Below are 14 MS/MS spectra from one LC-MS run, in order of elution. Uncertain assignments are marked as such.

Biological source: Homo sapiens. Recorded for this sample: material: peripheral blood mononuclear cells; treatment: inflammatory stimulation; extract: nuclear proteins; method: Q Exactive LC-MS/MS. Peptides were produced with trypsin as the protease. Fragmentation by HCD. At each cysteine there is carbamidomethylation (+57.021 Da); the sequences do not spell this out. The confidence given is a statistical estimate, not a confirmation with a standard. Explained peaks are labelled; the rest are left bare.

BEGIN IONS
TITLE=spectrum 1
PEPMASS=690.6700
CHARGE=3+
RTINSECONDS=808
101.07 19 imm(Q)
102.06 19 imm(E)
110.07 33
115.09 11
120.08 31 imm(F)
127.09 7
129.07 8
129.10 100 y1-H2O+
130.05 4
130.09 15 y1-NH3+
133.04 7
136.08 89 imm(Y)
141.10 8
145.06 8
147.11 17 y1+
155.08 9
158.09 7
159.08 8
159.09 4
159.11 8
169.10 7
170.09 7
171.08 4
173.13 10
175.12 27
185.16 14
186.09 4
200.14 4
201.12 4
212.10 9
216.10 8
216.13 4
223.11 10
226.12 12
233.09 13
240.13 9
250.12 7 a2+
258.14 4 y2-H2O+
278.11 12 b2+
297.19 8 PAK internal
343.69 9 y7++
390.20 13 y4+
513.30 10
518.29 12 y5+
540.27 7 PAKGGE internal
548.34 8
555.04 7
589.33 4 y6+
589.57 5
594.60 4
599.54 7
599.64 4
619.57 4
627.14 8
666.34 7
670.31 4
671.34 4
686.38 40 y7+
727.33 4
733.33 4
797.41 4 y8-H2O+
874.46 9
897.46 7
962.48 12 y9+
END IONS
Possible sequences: {"YNSQTAKDSIFEPAKGGEK": "90%"}
Molecular formula: C90H140N24O32
Precursor mass error: -8.9 ppm
Cleavages seen: 7 of 18
Neutral mass: 2068.988 Da

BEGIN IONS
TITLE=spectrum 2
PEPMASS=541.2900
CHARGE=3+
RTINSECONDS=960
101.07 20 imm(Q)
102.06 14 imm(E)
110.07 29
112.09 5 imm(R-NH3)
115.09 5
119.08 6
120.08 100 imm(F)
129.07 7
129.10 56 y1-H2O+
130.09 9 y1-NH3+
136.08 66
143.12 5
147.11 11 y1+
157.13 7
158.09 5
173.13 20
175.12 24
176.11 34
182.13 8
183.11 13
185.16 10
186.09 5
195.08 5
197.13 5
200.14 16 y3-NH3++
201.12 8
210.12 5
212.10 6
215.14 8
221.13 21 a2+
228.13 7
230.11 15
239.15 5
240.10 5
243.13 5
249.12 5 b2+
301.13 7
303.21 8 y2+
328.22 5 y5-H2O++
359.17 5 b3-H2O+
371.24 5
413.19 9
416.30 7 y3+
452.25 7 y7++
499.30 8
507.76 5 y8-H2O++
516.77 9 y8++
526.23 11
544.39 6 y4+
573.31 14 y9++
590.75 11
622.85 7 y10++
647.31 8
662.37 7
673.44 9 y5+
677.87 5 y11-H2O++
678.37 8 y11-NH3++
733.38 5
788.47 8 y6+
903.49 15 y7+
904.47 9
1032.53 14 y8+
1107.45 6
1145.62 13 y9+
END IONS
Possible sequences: {"FTQVLEDDEKIRK selected as M+1": "90%"}
Molecular formula: C71H117N19O24
Cleavages seen: 11 of 12
Neutral mass: 1620.848 Da (M+1 peak)

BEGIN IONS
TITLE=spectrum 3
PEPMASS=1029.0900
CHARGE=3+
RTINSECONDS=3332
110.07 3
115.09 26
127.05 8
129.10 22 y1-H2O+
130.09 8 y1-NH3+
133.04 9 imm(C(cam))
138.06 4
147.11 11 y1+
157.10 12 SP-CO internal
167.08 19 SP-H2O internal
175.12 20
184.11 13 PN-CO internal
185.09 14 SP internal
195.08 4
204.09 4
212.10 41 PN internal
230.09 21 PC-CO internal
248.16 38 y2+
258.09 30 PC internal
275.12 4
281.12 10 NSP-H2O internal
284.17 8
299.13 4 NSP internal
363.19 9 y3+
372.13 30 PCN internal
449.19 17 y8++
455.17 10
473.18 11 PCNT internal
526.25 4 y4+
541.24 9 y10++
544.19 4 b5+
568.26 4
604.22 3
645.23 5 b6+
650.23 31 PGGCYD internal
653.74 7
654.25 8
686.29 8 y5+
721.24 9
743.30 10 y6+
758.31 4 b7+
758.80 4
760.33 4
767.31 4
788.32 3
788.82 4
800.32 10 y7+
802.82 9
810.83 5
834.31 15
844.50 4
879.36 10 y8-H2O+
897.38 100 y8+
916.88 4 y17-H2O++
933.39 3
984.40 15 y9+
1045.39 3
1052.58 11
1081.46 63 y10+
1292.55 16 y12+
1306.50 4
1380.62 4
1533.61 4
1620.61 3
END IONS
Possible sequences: {"GDPCNTICCREDLNSPNPSPGGCYDTK selected as M+1": "80%", "GDPCNTICCREDLN(+0.98)SPNPSPGGCYDTK": "5%"}
Neutral mass: 3084.248 Da (M+1 peak)

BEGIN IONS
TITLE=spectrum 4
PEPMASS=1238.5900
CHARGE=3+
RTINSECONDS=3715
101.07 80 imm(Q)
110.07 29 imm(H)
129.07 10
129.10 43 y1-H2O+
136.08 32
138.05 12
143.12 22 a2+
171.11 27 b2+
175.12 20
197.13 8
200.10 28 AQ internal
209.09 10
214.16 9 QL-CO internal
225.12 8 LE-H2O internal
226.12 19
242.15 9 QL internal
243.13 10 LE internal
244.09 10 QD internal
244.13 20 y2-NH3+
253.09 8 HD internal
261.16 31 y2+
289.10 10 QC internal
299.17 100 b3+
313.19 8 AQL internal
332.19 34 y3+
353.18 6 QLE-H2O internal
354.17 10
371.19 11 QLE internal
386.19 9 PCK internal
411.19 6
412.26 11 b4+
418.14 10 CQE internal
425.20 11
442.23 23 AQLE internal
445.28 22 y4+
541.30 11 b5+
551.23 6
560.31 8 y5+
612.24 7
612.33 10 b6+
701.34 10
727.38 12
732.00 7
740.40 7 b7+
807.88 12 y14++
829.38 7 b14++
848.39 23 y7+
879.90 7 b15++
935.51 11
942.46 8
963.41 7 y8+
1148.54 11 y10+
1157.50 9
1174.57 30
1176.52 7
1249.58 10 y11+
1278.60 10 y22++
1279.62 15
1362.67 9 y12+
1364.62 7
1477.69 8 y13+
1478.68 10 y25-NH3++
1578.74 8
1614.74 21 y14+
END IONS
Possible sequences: {"VAQLEAQCQEPCKDTVQIHDITGKDCQDIANK selected as M+1": "90%"}
Molecular formula: C152H250N46O56S3
Cleavages seen: 20 of 31
Neutral mass: 3712.748 Da (M+1 peak)

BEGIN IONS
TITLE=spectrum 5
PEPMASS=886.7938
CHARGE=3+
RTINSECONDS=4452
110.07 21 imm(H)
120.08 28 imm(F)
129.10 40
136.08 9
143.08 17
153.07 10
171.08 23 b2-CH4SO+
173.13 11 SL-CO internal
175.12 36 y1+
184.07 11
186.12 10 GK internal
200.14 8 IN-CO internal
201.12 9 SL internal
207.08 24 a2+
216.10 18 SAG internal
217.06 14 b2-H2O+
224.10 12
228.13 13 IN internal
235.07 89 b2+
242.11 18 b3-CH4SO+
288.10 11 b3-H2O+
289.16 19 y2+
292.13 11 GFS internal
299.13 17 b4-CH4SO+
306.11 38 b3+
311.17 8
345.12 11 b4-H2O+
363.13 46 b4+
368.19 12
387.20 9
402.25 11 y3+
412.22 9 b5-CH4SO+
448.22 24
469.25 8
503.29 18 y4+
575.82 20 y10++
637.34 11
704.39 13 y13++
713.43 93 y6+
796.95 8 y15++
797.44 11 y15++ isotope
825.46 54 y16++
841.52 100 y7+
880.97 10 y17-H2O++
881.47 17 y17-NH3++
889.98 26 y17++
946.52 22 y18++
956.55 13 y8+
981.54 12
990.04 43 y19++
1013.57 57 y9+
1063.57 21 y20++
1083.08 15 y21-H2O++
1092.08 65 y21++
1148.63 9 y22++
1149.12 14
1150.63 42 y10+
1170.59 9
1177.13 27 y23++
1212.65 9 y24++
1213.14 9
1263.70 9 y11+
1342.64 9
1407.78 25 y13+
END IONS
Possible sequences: {"M(+15.99)SAGLGFSLEGGKGSLHGDKPLTINR": "99%"}
Molecular formula: C114H188N34O37S
Precursor mass error: +0.0 ppm
Cleavages seen: 21 of 25
Neutral mass: 2657.360 Da

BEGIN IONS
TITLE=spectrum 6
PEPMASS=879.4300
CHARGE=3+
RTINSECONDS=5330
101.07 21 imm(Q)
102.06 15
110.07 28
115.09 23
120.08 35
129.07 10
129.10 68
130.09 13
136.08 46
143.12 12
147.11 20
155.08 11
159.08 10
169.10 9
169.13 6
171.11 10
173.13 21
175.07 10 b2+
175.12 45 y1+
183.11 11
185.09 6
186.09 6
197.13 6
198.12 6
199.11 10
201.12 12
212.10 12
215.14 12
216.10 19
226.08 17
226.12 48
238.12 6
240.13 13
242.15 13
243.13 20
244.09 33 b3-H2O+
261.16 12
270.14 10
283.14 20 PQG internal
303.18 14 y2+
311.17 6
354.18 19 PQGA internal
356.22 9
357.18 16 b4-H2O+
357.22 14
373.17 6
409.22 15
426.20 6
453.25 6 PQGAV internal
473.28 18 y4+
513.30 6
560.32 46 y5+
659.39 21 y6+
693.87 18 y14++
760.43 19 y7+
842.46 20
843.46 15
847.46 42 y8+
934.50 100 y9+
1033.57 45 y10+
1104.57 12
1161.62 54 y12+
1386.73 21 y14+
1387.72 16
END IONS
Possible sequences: {"SSSLSAAN(+0.98)TSQTNPQGAVSSTVSGLQR": "30%", "SSSLSAANTSQTN(+0.98)PQGAVSSTVSGLQR": "30%", "SSSLSAANTSQ(+0.98)TNPQGAVSSTVSGLQR": "20%"}
Neutral mass: 2635.268 Da

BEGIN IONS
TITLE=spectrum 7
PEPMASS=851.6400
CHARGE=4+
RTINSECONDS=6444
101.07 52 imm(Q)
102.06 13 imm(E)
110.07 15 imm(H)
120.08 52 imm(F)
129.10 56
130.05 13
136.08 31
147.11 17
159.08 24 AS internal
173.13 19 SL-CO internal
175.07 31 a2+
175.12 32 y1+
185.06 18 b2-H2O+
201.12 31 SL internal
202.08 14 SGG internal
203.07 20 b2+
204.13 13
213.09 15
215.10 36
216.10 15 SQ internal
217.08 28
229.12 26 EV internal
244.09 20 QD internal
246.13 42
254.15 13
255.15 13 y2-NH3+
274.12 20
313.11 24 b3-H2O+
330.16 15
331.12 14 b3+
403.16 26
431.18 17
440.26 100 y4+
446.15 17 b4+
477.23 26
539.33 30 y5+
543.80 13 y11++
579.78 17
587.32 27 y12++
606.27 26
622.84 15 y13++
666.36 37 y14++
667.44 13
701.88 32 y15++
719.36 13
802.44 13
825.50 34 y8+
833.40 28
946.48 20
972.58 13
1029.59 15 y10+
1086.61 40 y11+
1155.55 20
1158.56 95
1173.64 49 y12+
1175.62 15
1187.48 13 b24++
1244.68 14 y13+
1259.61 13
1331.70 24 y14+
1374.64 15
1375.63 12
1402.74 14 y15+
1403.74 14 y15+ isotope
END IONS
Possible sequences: {"DSQDASAEQSDHDDEVASLASASGGFGTKVPAPR selected as M+1": "90%"}
Molecular formula: C139H216N42O58
Cleavages seen: 13 of 33
Neutral mass: 3402.531 Da (M+1 peak)

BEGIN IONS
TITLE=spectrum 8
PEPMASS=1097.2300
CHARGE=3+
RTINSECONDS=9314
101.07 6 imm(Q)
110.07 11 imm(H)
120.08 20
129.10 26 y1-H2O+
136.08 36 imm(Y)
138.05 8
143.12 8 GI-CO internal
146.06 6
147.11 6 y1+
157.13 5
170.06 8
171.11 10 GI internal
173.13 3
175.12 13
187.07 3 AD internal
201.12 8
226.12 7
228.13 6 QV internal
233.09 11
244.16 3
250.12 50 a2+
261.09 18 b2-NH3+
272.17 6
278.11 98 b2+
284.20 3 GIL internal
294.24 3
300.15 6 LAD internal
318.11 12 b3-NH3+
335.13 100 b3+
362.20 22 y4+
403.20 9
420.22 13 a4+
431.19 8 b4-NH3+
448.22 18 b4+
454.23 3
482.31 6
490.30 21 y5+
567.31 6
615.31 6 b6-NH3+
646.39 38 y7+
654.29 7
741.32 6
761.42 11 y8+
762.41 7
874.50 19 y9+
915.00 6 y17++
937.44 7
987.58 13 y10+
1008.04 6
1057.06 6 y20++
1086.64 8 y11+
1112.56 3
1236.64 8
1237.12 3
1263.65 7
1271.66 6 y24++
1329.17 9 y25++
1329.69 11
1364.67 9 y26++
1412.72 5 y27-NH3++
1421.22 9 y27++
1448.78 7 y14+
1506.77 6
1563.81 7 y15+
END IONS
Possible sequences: {"NYGILADATEQVGQHKDAYQVILDGVKGGTK selected as M+1": "60%", "NYGILADATEQVGQ(+0.98)HKDAYQVILDGVKGGTK": "15%", "NYGILADATEQ(+0.98)VGQHKDAYQVILDGVKGGTK": "10%"}
Neutral mass: 3288.668 Da (M+1 peak)

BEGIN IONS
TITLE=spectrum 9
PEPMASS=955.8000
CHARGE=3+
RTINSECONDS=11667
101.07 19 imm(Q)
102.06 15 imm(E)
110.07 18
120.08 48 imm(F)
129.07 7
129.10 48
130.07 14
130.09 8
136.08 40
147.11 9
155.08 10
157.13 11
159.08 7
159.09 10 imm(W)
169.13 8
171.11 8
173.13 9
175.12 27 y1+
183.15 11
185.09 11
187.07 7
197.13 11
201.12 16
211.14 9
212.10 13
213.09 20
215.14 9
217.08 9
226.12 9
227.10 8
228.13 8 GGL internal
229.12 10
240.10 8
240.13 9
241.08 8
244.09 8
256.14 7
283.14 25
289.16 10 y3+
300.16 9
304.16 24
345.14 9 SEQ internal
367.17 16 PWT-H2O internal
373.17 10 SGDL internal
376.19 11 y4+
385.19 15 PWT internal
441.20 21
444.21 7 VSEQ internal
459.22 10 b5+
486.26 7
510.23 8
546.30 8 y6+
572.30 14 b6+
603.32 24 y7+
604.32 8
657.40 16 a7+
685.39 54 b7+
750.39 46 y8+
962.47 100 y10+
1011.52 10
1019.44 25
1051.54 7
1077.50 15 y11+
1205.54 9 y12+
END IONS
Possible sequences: {"KASGDLIPWTVSEQFQDPDFGGLSGGR selected as M+1": "90%"}
Molecular formula: C127H190N34O42
Cleavages seen: 12 of 26
Neutral mass: 2864.378 Da (M+1 peak)

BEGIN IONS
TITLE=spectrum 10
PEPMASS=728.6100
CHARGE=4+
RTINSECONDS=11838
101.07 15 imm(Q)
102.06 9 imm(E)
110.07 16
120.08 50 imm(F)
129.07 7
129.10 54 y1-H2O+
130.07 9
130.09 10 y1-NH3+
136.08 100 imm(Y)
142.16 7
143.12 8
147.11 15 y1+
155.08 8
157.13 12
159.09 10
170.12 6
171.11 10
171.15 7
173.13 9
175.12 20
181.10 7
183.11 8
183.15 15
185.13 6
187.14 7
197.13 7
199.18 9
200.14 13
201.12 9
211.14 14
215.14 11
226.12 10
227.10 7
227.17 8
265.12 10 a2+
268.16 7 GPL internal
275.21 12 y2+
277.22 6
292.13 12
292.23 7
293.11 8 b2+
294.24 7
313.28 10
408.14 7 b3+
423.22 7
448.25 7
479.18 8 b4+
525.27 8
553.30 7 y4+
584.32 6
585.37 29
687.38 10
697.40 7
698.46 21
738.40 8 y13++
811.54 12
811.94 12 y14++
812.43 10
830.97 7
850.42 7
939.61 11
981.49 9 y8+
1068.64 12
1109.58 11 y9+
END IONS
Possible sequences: {"YEDAYQYQNIFGPLVKLEADYDKK selected as M+1": "80%"}
Neutral mass: 2910.411 Da (M+1 peak)

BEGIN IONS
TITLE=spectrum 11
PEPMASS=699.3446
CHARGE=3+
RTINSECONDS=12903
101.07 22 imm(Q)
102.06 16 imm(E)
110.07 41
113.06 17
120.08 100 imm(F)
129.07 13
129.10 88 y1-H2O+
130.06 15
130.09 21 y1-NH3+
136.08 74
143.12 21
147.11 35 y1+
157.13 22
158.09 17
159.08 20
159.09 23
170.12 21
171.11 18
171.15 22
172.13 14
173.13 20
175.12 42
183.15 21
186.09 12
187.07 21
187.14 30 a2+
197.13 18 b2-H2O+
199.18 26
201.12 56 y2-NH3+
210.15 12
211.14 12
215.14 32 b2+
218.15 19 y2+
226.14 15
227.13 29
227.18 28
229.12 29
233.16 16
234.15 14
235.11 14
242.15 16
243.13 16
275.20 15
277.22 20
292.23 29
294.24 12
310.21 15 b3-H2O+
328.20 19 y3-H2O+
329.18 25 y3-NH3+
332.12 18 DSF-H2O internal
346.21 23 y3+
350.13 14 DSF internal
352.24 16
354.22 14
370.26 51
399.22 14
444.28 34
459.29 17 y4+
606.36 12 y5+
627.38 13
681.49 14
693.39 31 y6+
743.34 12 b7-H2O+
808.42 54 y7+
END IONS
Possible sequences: {"LTLEGCSIDADIDSFIQAK": "90%"}
Molecular formula: C90H146N22O33S
Precursor mass error: -1.1 ppm
Cleavages seen: 8 of 18
Neutral mass: 2095.012 Da

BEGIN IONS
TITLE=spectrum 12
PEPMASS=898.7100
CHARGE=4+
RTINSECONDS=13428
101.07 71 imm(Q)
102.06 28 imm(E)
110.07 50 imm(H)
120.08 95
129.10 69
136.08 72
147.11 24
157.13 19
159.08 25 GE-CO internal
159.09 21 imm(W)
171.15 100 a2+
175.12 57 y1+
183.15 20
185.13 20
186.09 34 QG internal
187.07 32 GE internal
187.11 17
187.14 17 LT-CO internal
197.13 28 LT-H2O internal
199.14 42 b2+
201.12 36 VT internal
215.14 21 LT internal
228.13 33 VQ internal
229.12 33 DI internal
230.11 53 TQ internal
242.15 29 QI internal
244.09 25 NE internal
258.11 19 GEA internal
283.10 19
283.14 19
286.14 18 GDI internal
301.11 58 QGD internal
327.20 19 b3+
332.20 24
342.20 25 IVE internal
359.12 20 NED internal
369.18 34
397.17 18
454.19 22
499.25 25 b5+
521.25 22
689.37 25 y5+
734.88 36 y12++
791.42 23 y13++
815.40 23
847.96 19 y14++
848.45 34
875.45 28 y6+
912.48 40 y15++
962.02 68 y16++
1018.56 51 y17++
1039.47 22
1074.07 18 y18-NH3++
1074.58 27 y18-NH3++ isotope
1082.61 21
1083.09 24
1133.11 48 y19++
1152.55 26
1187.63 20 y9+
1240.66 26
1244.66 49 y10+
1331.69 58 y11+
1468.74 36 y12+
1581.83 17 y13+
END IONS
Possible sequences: {"VVQGDIGEANEDVTQIVEILHSGPSKWNWLTR selected as M+1": "65%", "VVQGDIGEAN(+0.98)EDVTQIVEILHSGPSKWNWLTR": "20%"}
Neutral mass: 3590.811 Da (M+1 peak)

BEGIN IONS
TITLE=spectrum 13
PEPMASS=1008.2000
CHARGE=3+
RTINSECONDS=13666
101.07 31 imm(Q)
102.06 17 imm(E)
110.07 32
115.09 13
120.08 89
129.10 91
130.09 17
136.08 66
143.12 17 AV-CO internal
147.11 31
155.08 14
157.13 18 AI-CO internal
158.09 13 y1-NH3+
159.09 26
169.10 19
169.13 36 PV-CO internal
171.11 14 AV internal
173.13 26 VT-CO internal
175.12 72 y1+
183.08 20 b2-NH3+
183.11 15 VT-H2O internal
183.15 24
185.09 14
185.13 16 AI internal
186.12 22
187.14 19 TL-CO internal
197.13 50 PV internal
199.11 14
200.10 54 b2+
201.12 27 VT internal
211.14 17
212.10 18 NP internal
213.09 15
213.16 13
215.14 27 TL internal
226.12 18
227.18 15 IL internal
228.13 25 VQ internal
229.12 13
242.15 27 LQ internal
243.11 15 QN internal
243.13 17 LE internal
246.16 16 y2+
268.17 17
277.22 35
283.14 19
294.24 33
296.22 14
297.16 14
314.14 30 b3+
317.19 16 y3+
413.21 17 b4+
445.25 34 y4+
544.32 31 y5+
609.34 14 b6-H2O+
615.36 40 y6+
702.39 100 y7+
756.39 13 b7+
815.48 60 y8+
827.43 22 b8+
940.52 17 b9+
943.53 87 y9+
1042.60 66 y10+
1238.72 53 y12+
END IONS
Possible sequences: {"AQNVTLEAILQN(+0.98)ATSDNPVVQLSAVQAAR": "40%", "AQNVTLEAILQ(+0.98)NATSDNPVVQLSAVQAAR": "25%", "AQNVTLEAILQNATSDN(+0.98)PVVQLSAVQAAR": "25%", "AQNVTLEAILQNATSDNPVVQLSAVQAAR selected as M+1": "10%"}
Neutral mass: 3021.578 Da

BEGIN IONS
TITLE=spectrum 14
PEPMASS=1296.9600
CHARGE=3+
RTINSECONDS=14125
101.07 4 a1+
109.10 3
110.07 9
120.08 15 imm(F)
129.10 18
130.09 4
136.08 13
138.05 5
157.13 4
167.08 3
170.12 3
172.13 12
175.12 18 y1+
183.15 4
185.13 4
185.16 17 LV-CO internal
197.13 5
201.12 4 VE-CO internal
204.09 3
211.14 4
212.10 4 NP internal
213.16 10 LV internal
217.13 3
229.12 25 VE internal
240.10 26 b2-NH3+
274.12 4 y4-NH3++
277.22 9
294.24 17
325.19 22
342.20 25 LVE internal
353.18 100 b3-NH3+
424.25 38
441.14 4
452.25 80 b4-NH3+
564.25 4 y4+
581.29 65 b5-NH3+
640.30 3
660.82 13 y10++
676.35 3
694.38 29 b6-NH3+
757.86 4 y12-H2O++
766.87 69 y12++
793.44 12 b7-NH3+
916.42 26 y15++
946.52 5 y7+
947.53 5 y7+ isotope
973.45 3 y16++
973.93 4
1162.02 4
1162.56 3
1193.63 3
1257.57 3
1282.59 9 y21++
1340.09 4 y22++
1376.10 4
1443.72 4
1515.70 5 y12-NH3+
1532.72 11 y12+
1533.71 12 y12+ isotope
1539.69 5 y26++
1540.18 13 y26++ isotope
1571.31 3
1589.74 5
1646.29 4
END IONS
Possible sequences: {"QQLVELVAEQADLEQTFNPSDPDCVDRLLQCTR selected as M+1": "70%", "Q(+0.98)QLVELVAEQADLEQTFNPSDPDCVDRLLQCTR": "15%"}
Neutral mass: 3887.858 Da (M+1 peak)